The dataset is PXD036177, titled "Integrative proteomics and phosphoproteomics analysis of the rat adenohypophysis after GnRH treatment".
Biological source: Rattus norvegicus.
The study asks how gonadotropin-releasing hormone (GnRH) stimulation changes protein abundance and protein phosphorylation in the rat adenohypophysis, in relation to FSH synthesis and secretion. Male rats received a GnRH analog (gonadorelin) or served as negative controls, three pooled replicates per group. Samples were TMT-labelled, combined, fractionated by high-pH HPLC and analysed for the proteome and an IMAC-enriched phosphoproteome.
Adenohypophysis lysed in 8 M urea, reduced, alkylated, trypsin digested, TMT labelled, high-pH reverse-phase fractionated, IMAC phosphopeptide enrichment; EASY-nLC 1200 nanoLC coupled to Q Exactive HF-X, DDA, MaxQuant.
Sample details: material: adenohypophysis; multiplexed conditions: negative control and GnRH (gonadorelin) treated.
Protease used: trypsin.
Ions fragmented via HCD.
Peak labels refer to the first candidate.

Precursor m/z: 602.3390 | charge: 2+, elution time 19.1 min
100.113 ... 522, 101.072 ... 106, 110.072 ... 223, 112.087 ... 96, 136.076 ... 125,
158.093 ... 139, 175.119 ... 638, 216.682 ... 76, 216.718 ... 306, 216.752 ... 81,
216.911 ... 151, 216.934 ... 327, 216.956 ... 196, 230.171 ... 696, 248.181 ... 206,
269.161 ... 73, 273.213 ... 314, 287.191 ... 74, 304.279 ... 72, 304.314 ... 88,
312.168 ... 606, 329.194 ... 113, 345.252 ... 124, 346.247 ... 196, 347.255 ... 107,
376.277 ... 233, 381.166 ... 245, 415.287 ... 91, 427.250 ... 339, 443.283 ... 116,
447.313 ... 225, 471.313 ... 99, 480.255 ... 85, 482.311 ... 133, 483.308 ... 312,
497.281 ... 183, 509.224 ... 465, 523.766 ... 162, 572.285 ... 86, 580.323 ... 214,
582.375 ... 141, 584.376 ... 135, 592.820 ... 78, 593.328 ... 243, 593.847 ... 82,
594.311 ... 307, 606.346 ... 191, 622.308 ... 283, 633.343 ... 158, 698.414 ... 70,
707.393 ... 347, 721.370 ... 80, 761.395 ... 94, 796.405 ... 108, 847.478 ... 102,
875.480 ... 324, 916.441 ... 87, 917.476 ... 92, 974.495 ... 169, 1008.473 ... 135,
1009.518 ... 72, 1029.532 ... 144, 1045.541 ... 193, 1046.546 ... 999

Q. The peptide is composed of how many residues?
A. Residues: 10.

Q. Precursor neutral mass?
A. 1202.663 Da, obtained as 2 × (m/z − 1.00728).

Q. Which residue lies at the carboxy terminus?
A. R = arginine.

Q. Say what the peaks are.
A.
175.119: y1+
329.194: y3+
497.281: y5+
761.395: y7+
917.476: y9+
287.191: b1+
443.283: b3+
606.346: b4+
707.393: b5+
875.480: b7+
158.093: y1-NH3+
312.168: y3-NH3+
480.255: y5-NH3+
580.323: y6-H2O+
415.287: a3+
593.328: parent-H2O++
112.087: imm R-NH3
136.076: imm Y
230.171: whole tag

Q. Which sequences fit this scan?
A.
1. (+229.16)-GGVYTPAPGR - near certain

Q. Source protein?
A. MHC class I RT1.Ab heavy chain (Q31254), residues 343 to 352; number of other genes with the same peptide: 3.